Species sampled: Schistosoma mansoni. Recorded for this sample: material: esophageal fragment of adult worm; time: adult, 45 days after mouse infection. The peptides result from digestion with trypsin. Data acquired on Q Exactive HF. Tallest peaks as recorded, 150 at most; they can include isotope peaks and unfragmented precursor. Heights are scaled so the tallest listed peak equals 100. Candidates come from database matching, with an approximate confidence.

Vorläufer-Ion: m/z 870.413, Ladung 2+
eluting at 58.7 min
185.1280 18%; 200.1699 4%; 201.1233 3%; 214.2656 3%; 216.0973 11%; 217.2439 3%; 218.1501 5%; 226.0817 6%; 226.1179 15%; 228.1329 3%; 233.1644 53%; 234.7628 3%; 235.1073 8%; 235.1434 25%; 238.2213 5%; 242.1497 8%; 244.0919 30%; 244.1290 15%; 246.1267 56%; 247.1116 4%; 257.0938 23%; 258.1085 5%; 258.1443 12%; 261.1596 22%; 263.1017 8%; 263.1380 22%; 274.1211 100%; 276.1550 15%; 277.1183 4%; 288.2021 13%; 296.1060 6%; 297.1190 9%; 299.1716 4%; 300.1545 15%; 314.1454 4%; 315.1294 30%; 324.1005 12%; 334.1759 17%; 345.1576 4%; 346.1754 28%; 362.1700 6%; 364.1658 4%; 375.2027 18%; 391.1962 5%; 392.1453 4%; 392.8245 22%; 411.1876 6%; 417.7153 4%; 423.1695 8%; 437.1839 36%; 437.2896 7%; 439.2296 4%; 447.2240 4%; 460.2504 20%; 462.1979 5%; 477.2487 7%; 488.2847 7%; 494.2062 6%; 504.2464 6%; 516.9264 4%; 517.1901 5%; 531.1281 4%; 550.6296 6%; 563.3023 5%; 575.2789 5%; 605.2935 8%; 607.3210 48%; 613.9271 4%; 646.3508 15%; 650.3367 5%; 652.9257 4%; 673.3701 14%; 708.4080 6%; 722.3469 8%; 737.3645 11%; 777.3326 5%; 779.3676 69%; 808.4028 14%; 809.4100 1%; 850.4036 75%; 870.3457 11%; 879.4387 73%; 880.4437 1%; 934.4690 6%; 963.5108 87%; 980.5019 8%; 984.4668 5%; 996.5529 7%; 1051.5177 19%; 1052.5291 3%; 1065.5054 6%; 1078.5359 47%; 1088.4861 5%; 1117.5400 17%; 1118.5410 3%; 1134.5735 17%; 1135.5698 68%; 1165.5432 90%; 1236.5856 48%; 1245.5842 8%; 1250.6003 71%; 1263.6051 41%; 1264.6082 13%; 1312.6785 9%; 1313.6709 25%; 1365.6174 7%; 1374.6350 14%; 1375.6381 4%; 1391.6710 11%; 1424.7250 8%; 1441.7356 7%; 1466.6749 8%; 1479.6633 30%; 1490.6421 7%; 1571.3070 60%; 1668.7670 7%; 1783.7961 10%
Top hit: FINEASDLAGDFGNAAK [99%]
Modified residues: none; Molecular formula: C76H114N20O27; Theoretical neutral mass: 1738.8162 Da; Explained intensity: 31%; Cleavages seen: 11 of 16; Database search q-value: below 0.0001; Source protein: Receptor expression-enhancing protein (A0A3Q0KJR0); Protein positions: 157-173
Peak annotations: 201.1233 y2-17; 218.1501 y2; 233.1644 a2; 242.1497 int(LAG); 244.0919 int(AGD); 261.1596 b2; 297.1190 int(NEA-18); 300.1545 int(DLA); 314.1454 int(GNAA); 315.1294 int(NEA); 375.2027 b3; 460.2504 y5; 504.2464 b4; 575.2789 b5; 607.3210 y6; 722.3469 y7; 777.3326 b7; 779.3676 y8; 850.4036 y9; 1165.5432 y12; 1236.5856 y13; 1365.6174 y14; 1479.6633 y15